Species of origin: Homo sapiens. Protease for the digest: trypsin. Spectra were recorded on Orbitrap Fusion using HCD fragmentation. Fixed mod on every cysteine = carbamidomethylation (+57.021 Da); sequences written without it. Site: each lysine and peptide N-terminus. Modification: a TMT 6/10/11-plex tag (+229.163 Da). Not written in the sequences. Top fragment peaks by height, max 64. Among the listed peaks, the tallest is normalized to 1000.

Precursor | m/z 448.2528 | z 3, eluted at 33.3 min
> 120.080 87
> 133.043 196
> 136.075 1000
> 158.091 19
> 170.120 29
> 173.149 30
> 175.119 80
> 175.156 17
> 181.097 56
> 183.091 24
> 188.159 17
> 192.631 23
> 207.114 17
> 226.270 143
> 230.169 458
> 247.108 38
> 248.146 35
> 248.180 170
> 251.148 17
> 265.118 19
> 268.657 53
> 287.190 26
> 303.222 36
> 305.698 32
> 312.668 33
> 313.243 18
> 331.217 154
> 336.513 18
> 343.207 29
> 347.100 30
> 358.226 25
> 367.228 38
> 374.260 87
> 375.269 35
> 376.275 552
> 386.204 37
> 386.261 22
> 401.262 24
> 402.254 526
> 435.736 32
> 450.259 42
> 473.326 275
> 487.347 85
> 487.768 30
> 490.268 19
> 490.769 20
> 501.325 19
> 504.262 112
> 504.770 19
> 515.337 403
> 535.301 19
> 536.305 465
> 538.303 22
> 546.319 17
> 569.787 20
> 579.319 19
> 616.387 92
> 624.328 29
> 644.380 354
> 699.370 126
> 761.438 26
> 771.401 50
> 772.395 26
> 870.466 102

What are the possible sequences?
TALEYCK
Certainty: almost certain

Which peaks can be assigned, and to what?
* 376.275 = y1
* 536.305 = y2
* 268.657 = y2^2
* 699.370 = y3
* 331.217 = b1
* 402.254 = b2
* 515.337 = b3
* 644.380 = b4
* 303.222 = a1
* 374.260 = a2
* 487.347 = a3
* 616.387 = a4
* 133.043 = imm. C(cam)
* 136.075 = imm. Y
* 230.169 = intact tag

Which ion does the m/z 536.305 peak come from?
The ion observed at m/z 536.305 is y2. It represents the last 2 residues (CK), charge 1+.

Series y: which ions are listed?
y1, y2 and y3.

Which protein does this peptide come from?
Ribosome quality control complex subunit TCF25 (TCF25, Q9BQ70), residues 362 to 368.